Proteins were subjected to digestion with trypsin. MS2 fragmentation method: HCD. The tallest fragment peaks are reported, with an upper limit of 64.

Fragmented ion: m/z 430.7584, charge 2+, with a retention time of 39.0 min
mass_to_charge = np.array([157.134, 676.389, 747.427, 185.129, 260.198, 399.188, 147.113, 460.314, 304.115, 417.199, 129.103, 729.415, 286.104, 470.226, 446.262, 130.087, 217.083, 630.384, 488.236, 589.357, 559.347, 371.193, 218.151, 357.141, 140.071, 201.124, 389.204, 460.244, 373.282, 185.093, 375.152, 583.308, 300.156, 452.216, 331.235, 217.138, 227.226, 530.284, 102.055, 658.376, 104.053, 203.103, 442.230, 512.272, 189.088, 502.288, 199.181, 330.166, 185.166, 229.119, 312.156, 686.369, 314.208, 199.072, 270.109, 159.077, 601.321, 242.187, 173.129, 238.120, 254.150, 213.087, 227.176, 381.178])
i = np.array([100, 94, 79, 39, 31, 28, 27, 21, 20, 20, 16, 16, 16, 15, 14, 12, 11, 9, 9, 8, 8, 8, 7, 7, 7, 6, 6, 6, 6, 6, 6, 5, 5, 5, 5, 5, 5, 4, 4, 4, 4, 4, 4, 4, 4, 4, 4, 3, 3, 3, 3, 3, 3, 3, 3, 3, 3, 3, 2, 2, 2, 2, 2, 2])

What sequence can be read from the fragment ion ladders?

Neutral mass 859.502 Da (precursor m/z 430.7584, 2+).

Here is the y series, read from the C-terminus and starting from water plus a proton (19.018):
y1 147.113: +128.095 = K
y2 260.198: +113.085 = L/I
y4 460.314: +200.116 = a gap consistent with L/I + S, or T + V
y5 589.357: +129.043 = E
y6 676.389: +87.032 = S
y7 747.427: +71.038 = A
Last y -> MH+ (whole peptide): 113.08 = L/I

b ions read from the N-terminal end; the starting point is a proton (1.007):
b2 185.129: +184.122 = a gap consistent with A + L/I
b ion 601.321: +416.192 = a gap, not read here
From: last b ion; to: whole peptide (MH+ - H2O); difference: 241.18 = a gap consistent with K + L/I

So far the sequence reads LASE{200.116}LK, with masses in place of the unread parts. Mass does not tell L from I, so L stands for either.

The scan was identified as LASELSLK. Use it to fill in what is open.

The gap of 200.116 is LS, calculated 200.116.
Whole peptide: calculated 859.501 Da, measured 859.502.

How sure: 90%
Lower-ranked matches: LASESLLK, probability 10%
Peak annotations for the first candidate: 147.113 [y1] | 260.198 [y2] | 460.314 [y4] | 589.357 [y5] | 676.389 [y6] | 747.427 [y7] | 185.129 [b2] | 601.321 [b6] | 129.103 [y1-H2O] | 130.087 [y1-NH3] | 242.187 [y2-H2O] | 658.376 [y6-H2O] | 729.415 [y7-H2O] | 254.150 [b3-H2O] | 583.308 [b6-H2O] | 157.134 [a2] | 159.077 [int(AS)] | 173.129 [int(LS-CO)] | 189.088 [int(SE-CO)] | 199.072 [int(SE-H2O)] | 201.124 [int(LS)] | 217.083 [int(SE)] | 312.156 [int(SEL-H2O)] | 314.208 [int(LSL)] | 330.166 [int(SEL)] | 417.199 [int(SELS)] | 102.055 [imm E]